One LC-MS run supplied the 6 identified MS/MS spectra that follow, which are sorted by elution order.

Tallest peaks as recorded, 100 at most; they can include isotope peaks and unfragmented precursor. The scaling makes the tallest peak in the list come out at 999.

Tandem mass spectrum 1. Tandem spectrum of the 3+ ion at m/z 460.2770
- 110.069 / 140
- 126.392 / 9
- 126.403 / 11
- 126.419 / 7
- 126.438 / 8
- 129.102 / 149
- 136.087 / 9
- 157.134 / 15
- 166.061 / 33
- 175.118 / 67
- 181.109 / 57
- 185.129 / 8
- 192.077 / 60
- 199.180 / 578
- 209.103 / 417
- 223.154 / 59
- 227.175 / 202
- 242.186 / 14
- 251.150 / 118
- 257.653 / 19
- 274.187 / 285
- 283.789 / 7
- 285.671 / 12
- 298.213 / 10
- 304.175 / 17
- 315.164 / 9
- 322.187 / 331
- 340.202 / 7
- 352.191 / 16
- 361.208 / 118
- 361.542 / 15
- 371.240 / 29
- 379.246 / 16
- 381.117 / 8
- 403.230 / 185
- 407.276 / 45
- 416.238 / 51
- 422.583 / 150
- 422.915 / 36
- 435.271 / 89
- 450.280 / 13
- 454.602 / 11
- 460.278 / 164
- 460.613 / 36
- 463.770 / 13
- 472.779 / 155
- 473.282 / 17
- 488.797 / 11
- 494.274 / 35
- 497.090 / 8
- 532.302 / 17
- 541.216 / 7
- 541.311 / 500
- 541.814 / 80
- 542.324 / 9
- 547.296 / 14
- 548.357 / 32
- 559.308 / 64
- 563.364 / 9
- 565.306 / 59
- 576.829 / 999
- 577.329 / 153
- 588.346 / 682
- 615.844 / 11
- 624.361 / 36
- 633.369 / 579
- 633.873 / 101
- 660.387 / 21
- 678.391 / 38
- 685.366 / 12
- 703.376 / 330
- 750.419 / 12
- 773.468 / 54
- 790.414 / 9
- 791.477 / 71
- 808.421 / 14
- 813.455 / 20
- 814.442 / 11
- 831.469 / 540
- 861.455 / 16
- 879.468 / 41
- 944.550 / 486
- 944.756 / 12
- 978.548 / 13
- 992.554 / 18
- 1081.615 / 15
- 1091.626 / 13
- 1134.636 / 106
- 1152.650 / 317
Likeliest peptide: ILAHLKDGKEVR (almost certain, 99%)
Assigned peaks: 110.069 (immonium H), 157.134 (internal-LA-28), 175.118 (y1), 181.109 (internal-AH-28), 185.129 (internal-LA), 199.180 (a2), 209.103 (internal-AH), 223.154 (internal-HL-28), 227.175 (b2), 242.186 (internal-LK), 251.150 (internal-HL), 257.653 (y4-17^2+), 274.187 (y2), 285.671 (y5-18^2+), 298.213 (b3), 315.164 (internal-GKE), 322.187 (internal-LAH), 352.191 (y6^2+), 361.208 (y9^3+), 361.542 (y9^3+ isotope), 379.246 (internal-HLK), 403.230 (y3), 407.276 (a4), 416.238 (y7^2+), 422.583 (y11^3+), 422.915 (y11^3+ isotope), 435.271 (b4), 450.280 (internal-AHLK), 454.602 (precursor-17^3+), 460.278 (precursor^3+), 460.613 (precursor^3+ isotope), 463.770 (y8-18^2+), 472.779 (y8^2+), 473.282 (y8^2+ isotope), 488.797 (b9^2+), 494.274 (internal-HLKD), 532.302 (y9-18^2+), 541.311 (y9^2+), 541.814 (y9^2+ isotope), 548.357 (b5), 576.829 (y10^2+), 577.329 (y10^2+ isotope), 588.346 (y5), 624.361 (y11-18^2+), 633.369 (y11^2+), 633.873 (y11^2+ isotope), 685.366 (y6-18), 703.376 (y6), 773.468 (b7-18), 791.477 (b7), 813.455 (y7-18), 814.442 (y7-17), 831.469 (y7), 944.550 (y8), 1081.615 (y9), 1134.636 (y10-18), 1152.650 (y10)

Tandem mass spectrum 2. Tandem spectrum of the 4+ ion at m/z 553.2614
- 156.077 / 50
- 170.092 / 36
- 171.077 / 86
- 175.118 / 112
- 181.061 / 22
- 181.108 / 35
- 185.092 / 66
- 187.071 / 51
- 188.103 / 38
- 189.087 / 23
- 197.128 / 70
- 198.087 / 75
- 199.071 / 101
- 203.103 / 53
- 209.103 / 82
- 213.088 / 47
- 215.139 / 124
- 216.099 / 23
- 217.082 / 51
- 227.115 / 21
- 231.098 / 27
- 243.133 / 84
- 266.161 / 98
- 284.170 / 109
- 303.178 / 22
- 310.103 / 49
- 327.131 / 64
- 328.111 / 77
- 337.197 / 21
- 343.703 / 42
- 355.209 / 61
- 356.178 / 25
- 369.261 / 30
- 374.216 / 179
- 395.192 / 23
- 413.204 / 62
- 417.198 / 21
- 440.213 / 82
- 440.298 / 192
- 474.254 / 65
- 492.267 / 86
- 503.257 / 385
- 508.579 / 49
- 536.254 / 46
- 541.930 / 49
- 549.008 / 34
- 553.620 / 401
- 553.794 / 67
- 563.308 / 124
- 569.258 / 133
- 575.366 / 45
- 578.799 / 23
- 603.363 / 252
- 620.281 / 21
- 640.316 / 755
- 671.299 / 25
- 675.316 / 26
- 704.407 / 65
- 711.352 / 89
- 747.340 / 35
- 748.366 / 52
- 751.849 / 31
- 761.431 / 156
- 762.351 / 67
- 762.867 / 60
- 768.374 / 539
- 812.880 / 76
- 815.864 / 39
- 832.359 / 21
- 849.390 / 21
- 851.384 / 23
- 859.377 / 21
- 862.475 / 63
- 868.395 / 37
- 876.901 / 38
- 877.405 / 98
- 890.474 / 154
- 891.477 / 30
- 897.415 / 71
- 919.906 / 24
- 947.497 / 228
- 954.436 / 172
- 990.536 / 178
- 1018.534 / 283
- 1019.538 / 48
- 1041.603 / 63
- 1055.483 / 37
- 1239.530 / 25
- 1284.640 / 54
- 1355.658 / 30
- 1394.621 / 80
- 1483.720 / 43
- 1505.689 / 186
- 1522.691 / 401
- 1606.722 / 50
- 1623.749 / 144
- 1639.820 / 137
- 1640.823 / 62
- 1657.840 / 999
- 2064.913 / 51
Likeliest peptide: QSEIETPDRYNEGQAHAHK (highly likely, 90%)
Assigned peaks: 188.103 (a2), 198.087 (b2-18), 199.071 (b2-17), 216.099 (b2), 266.161 (y2-18), 284.170 (y2), 327.131 (b3-18), 328.111 (b3-17), 337.197 (y3-18), 355.209 (y3), 417.198 (internal-AHAH), 440.213 (b4-18), 474.254 (y4-18), 492.267 (y4), 541.930 (y14^3+), 549.008 (precursor-17^4+), 563.308 (y5), 569.258 (b5-18), 671.299 (b6-17), 815.864 (b14-17^2+), 851.384 (b15-17^2+), 868.395 (y15-17^2+), 876.901 (y15^2+), 919.906 (b16-17^2+), 1505.689 (y13-17), 1522.691 (y13), 1606.722 (y14-17), 1623.749 (y14), 2064.913 (y18-17)
Probable second peptide in the scan: RIVAYTGEGAHQAQR, charge 3, m/z 552.96; its peaks: 175.118 (y1), 303.178 (y2), 369.261 (b3), 374.216 (y3), 440.298 (b4), 603.363 (b5), 704.407 (b6), 761.431 (b7), 890.474 (b8), 947.497 (b9), 1018.534 (b10)

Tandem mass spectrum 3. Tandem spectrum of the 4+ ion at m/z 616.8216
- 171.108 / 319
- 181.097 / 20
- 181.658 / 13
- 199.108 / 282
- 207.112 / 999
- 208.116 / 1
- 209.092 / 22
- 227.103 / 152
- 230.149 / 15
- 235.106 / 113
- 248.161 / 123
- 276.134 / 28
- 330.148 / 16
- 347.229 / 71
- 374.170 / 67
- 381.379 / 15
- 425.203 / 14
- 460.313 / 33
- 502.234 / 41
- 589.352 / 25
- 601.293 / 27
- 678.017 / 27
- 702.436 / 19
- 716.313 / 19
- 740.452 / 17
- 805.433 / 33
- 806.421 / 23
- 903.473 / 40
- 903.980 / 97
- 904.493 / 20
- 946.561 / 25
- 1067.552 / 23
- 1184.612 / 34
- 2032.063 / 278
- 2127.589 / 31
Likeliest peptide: SFPTPEFQVDENKDKLEIVTK (highly likely, 90%)
Assigned peaks: 181.097 (internal-PT-18), 199.108 (internal-PT), 207.112 (a2), 208.116 (a2 isotope), 209.092 (internal-PE-18), 227.103 (internal-PE), 230.149 (y2-18), 235.106 (b2), 248.161 (y2), 276.134 (internal-FQ), 347.229 (y3), 374.170 (internal-PEF), 425.203 (internal-PTPE), 460.313 (y4), 589.352 (y5), 601.293 (internal-PEFQV), 678.017 (y17^3+), 702.436 (y6), 903.473 (y15^2+), 2032.063 (y17)

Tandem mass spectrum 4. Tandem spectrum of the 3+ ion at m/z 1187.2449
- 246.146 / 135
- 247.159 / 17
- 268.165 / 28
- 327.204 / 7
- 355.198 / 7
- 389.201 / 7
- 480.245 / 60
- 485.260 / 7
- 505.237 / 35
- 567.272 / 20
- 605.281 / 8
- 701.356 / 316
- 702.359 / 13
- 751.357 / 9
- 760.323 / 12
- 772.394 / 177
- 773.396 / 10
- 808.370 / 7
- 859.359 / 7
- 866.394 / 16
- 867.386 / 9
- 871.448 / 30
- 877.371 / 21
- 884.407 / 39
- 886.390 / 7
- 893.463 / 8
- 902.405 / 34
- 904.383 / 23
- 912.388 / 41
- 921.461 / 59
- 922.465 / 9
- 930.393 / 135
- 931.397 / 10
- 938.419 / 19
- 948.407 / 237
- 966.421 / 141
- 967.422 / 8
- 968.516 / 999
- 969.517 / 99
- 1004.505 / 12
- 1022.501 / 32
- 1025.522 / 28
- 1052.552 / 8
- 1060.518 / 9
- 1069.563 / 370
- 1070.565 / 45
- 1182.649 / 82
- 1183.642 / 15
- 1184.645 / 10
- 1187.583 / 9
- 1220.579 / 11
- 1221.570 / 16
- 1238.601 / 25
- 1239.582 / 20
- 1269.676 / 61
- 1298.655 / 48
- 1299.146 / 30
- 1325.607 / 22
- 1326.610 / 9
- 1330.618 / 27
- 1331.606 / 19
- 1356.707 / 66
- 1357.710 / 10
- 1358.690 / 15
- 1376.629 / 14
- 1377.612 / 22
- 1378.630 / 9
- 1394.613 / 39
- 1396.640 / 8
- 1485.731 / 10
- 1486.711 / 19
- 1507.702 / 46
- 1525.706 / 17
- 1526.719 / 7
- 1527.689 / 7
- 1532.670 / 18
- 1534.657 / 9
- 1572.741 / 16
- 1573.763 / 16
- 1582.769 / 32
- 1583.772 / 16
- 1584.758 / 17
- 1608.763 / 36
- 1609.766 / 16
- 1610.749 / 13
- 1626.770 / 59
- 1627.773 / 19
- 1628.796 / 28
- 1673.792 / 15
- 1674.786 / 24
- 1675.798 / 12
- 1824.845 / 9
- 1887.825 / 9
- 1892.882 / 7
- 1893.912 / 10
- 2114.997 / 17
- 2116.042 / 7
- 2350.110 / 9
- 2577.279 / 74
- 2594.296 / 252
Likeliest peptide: GGIGSSTSM(ox)TAPPGIDSPSGITSESSLTPVAPVSGDAR (highly likely, 90%)
Assigned peaks: 268.165 (internal-PGI), 355.198 (internal-PSGI), 389.201 (internal-SSLT), 480.245 (internal-PPGID), 505.237 (y5), 701.356 (y7), 702.359 (y7 isotope), 772.394 (y8), 773.396 (y8 isotope), 877.371 (b10-18), 938.419 (a11), 948.407 (b11-18), 966.421 (b11), 967.422 (b11 isotope), 968.516 (y10), 969.517 (y10 isotope), 1069.563 (y11), 1070.565 (y11 isotope), 1182.649 (y12), 1269.676 (y13), 1330.618 (b15), 1356.707 (y14), 1357.710 (y14 isotope), 2577.279 (y27-17), 2594.296 (y27)

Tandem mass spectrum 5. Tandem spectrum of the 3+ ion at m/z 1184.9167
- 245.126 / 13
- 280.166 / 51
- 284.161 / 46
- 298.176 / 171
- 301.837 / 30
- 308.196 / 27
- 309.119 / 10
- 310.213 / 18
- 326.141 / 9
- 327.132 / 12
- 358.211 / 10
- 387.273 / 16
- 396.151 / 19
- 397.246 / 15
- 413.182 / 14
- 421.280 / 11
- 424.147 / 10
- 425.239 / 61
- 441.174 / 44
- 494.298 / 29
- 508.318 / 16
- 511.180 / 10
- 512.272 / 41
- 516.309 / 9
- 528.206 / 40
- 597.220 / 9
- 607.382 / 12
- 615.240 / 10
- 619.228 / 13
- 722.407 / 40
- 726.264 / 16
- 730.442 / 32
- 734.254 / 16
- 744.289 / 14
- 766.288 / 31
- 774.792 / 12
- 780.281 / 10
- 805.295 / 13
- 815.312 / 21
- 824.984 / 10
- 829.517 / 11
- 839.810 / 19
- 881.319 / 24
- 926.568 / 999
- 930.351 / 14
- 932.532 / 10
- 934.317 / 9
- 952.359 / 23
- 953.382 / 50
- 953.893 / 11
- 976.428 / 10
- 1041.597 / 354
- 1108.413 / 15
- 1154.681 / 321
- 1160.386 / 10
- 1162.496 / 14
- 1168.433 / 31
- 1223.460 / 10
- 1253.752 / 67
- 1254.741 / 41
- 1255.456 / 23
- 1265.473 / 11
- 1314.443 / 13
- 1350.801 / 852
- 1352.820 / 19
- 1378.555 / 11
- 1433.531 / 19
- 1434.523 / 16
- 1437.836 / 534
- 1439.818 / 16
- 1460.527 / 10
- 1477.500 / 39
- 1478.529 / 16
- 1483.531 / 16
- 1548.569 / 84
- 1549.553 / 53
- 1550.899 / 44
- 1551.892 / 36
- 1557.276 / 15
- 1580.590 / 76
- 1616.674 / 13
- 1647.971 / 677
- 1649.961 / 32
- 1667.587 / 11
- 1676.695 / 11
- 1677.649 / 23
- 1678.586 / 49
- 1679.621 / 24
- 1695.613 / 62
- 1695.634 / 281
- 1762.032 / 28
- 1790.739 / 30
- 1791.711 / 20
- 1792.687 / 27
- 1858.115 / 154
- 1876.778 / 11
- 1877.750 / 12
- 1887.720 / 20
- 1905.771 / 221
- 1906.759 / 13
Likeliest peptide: DPNNSSEADSC(cam)HYAFPLPISPVIDPVTLEVIR (almost certain, 99%)
Assigned peaks: 280.166 (internal-PIS-18), 284.161 (internal-SPV), 298.176 (internal-PIS), 308.196 (internal-PLP), 309.119 (b3-18), 310.213 (internal-PVI), 327.132 (b3), 358.211 (internal-FPL), 387.273 (y3), 397.246 (internal-ISPV), 413.182 (a4), 421.280 (internal-PLPI), 424.147 (b4-17), 425.239 (internal-PVID), 441.174 (b4), 494.298 (internal-PISPV), 508.318 (internal-PLPIS), 511.180 (b5-17), 516.309 (y4), 528.206 (b5), 597.220 (b6-18), 607.382 (internal-PISPVI), 615.240 (b6), 726.264 (b7-18), 730.442 (y6), 744.289 (b7), 774.792 (b14^2+), 815.312 (b8), 829.517 (y7), 839.810 (b15-17^2+), 926.568 (y8), 930.351 (b9), 953.382 (b17^2+), 1041.597 (y9), 1154.681 (y10), 1160.386 (b11-17), 1253.752 (y11), 1350.801 (y12), 1437.836 (y13), 1460.527 (b13-17), 1548.569 (b14), 1550.899 (y14), 1551.892 (y14 isotope), 1647.971 (y15), 1677.649 (b15-18), 1695.634 (b15), 1792.687 (b16), 1858.115 (y17), 1905.771 (b17), 1906.759 (b17 isotope)

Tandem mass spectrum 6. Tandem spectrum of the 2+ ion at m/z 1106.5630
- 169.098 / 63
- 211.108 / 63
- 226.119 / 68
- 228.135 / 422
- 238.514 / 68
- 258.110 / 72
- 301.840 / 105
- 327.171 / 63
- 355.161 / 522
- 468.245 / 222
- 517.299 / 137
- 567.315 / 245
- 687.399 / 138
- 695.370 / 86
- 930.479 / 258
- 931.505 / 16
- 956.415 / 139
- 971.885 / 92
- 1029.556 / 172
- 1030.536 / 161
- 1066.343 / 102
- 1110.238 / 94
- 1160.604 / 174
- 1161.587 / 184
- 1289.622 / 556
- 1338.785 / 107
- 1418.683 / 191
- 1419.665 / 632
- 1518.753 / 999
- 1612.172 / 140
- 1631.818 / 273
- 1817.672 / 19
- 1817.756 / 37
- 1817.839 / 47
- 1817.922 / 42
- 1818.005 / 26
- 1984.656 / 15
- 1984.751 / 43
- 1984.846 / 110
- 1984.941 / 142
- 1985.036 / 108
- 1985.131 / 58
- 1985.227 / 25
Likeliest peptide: VQPAGEIVEEMVQDAVEQLK (highly likely, 90%)
Assigned peaks: 211.108 (b2-17), 226.119 (internal-PAG), 228.135 (b2), 258.110 (internal-AGE), 355.161 (internal-PAGE), 468.245 (internal-PAGEI), 517.299 (y4), 567.315 (internal-PAGEIV), 687.399 (y6), 695.370 (b7), 930.479 (y8), 1029.556 (y9), 1160.604 (y10), 1289.622 (y11), 1418.683 (y12)

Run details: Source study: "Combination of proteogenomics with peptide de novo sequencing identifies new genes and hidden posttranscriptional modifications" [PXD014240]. The sample was sourced from Sordaria macrospora. Sample details: strain: R19027 (wild type); genotype: wild type; genome: PRJNA391581; material: mycelium; time: 7 days; medium: BMM liquid medium; method: trypsin digestion, pH 8. Digestion was done with trypsin.